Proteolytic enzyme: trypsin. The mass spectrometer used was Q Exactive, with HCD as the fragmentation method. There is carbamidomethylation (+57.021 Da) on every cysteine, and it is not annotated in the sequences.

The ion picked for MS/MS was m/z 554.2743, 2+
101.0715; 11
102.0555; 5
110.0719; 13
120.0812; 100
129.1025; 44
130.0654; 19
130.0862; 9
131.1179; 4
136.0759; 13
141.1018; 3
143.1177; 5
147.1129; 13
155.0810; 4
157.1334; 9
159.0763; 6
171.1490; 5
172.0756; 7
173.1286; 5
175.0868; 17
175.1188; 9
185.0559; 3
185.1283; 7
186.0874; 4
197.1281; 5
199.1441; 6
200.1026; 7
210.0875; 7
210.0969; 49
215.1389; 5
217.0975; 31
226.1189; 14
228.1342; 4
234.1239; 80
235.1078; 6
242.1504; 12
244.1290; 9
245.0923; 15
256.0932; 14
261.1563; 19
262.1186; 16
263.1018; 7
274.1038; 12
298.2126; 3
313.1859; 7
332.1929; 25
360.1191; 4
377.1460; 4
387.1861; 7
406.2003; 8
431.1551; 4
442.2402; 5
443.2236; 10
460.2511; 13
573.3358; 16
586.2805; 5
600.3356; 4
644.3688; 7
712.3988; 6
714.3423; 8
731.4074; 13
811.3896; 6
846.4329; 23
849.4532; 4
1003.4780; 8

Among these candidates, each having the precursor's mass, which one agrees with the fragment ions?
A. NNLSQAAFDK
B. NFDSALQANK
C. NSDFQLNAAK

Select B (NFDSALQANK).

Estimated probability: 0.99
Fragment matches: 101.07 -> imm(Q) | 120.08 -> imm(F) | 129.10 -> y1-H2O | 130.09 -> y1-NH3 | 147.11 -> y1 | 157.13 -> int(AL-CO) | 159.08 -> int(SA) | 185.13 -> int(AL) | 186.09 -> int(AN) | 200.10 -> int(QA) | 234.12 -> a2 | 235.11 -> int(FD-CO) | 242.15 -> int(LQ) | 244.13 -> y2-NH3 | 245.09 -> b2-NH3 | 256.09 -> int(DSA-H2O) | 261.16 -> y2 | 262.12 -> b2 | 263.10 -> int(FD) | 274.10 -> int(DSA) | 313.19 -> int(ALQ) | 332.19 -> y3 | 360.12 -> b3-NH3 | 377.15 -> b3 | 387.19 -> int(DSAL) | 442.24 -> y4-H2O | 443.22 -> y4-NH3 | 460.25 -> y4 | 573.34 -> y5 | 644.37 -> y6 | 731.41 -> y7 | 846.43 -> y8